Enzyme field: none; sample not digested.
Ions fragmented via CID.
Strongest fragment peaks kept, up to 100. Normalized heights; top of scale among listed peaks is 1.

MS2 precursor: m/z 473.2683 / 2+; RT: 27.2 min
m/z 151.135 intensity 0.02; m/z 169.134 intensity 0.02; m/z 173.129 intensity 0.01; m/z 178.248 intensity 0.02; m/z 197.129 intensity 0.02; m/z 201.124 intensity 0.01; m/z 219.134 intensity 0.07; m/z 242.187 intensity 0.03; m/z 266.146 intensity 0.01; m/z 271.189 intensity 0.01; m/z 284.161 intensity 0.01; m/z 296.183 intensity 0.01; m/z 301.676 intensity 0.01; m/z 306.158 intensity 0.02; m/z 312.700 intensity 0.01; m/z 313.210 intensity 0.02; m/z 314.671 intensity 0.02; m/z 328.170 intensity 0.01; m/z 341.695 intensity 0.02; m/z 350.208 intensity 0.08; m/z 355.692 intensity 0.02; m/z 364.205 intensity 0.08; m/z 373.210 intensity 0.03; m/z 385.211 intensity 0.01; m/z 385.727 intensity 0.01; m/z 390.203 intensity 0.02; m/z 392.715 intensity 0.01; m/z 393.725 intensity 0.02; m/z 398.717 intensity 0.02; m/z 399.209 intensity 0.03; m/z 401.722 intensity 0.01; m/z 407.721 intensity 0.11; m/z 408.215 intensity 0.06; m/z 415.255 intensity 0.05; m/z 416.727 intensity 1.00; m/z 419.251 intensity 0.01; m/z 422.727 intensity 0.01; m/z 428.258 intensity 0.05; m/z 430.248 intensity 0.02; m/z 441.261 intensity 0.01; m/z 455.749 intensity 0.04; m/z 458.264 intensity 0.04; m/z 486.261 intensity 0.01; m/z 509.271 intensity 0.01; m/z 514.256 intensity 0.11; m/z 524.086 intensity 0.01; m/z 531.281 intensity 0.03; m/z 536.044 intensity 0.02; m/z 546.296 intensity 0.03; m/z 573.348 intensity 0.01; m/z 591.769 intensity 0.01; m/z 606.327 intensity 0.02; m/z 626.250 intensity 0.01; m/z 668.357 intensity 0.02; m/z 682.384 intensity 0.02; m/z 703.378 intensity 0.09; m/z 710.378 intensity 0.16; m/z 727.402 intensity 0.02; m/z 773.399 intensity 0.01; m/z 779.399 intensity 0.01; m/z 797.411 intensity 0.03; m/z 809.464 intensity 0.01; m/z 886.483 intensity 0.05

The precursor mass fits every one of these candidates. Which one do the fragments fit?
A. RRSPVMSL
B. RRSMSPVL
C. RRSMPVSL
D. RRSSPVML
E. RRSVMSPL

Answer: C, RRSMPVSL. Matched b and y ions: 6 for A, 6 for B, 10 for C, 3 for D and 3 for E.

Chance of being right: 99%
Peaks accounted for: 201.124 is y2-18 | 219.134 is y2 | 266.146 is b4^2+ | 284.161 is int PVS | 296.183 is b2-17 | 306.158 is b5-17^2+ | 313.210 is b2 | 314.671 is b5^2+ | 328.170 is int MPV | 355.692 is b6-17^2+ | 364.205 is b6^2+ | 398.717 is b7-18^2+ | 399.209 is b7-17^2+ | 407.721 is b7^2+ | 415.255 is y4 | 514.256 is b4-17 | 531.281 is b4 | 546.296 is y5 | 710.378 is b6-17 | 727.402 is b6 | 797.411 is b7-17